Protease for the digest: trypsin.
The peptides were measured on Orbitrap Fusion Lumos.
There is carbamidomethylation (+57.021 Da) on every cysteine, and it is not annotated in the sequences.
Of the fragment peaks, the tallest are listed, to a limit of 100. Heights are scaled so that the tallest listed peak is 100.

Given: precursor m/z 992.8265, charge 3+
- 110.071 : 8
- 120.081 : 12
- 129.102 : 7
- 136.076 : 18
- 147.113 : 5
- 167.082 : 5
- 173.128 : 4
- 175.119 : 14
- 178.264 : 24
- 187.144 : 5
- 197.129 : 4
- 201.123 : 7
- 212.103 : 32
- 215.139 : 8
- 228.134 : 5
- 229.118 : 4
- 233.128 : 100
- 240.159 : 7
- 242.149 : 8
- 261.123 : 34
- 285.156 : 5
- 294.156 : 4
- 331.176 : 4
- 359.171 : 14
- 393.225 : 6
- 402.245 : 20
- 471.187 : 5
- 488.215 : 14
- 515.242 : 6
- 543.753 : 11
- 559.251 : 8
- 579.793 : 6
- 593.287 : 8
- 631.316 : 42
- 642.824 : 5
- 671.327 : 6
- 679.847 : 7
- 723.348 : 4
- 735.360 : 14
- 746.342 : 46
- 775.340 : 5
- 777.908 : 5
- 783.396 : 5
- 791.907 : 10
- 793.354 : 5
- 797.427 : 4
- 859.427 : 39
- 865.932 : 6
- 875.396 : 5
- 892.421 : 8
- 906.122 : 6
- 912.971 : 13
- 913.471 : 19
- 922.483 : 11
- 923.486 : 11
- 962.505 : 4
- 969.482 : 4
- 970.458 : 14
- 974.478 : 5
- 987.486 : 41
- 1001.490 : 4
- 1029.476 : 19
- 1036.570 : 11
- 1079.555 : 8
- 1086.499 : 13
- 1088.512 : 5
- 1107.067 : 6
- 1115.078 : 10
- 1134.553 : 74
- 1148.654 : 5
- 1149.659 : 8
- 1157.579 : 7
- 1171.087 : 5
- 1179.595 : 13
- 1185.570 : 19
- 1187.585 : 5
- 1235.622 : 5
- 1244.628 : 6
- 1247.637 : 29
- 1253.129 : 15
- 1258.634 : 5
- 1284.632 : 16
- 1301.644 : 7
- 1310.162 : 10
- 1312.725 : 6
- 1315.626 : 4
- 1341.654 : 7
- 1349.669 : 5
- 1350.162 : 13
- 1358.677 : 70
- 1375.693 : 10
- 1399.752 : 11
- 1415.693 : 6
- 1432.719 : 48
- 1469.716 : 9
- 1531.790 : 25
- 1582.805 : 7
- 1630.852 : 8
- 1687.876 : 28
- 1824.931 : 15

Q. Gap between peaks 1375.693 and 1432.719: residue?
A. A residue mass of 57.021, that of glycine (G), matches the observed gap of 57.026.

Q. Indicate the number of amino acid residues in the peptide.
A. 26 residues.

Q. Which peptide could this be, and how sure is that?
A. PYPNFEASFVHGVVGQLFQIDNDNIR
Posterior probability: 0.95

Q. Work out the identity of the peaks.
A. {"110.071": "imm. H", "120.081": "imm. F", "136.076": "imm. Y", "175.119": "y1", "201.123": "internal-ID-CO", "212.103": "internal-PN", "228.134": "internal-NI", "229.118": "internal-ID", "233.128": "a2", "242.149": "internal-QL", "261.123": "b2", "285.156": "internal-VGQ", "294.156": "internal-VHG", "359.171": "internal-PNF", "393.225": "internal-VHGV", "402.245": "y3", "488.215": "internal-PNFE", "559.251": "internal-PNFEA", "631.316": "y5", "723.348": "b13^2", "746.342": "y6", "859.427": "y7", "906.122": "y24^3", "912.971": "y16^2", "913.471": "y16^2+i", "962.505": "y17^2", "969.482": "y8-H2O", "970.458": "y8-NH3", "987.486": "y8", "1079.555": "y19^2", "1107.067": "b20-H2O^2", "1115.078": "y20^2", "1134.553": "y9", "1171.087": "y21-NH3^2", "1179.595": "y21^2", "1247.637": "y10", "1253.129": "y22^2", "1301.644": "y23-NH3^2", "1310.162": "y23^2", "1349.669": "y24-H2O^2", "1350.162": "y24-NH3^2", "1358.677": "y24^2", "1375.693": "y11", "1415.693": "y12-NH3", "1432.719": "y12", "1531.790": "y13", "1630.852": "y14", "1687.876": "y15", "1824.931": "y16"}